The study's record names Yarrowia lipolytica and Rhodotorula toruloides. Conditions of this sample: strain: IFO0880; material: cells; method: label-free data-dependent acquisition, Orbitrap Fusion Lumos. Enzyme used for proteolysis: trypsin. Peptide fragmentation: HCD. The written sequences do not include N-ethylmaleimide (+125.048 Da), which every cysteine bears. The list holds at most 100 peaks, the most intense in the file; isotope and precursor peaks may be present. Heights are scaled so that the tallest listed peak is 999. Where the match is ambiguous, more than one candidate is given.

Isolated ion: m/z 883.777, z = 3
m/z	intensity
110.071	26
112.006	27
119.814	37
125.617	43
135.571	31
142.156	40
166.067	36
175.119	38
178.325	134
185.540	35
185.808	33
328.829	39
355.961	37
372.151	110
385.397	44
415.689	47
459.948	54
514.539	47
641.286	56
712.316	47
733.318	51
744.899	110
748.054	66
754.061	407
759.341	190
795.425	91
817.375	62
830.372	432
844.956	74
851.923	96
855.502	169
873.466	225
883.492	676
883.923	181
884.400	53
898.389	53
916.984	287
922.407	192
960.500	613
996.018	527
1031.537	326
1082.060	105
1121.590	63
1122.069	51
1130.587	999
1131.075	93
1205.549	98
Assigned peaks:
| m/z | ion |
|---|---|
| 175.119 | y1 |
| 744.899 | y15(2+) |
| 795.425 | y16(2+) |
| 844.956 | y17(2+) |
| 873.466 | y18(2+) |
| 916.984 | y19(2+) |
| 960.500 | y20(2+) |
| 996.018 | y21(2+) |
| 1031.537 | y22(2+) |
| 1082.060 | y23(2+) |
| 1130.587 | y24(2+) |
| 817.375 | b10 |
| 1121.590 | y24-18(2+) |
| 1122.069 | y24-17(2+) |
| 372.151 | b5-18 |
| 641.286 | b8-18 |
What it could be:
1. SASGSPTAASSGVTPFASATRPGSAASLR, probability 90%
Modified residues: none; Monoisotopic mass: 2648.3154 Da; Intensity explained: 52%; Backbone bonds with an ion: 11 of 28